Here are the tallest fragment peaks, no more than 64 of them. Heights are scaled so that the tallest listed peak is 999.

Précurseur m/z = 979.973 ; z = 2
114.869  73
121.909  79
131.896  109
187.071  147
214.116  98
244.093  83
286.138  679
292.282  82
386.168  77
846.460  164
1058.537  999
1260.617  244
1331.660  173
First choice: no peptide assigned
Observed mass: 1957.931 Da

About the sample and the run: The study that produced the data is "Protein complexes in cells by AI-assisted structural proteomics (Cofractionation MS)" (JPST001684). The sample analysed here came from Bacillus subtilis subsp. subtilis str. 168. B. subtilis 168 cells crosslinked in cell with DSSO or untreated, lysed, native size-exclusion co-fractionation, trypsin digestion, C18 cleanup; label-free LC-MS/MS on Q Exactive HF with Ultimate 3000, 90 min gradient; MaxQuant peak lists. The sample: strain: 168. Digestion of the proteins employed trypsin.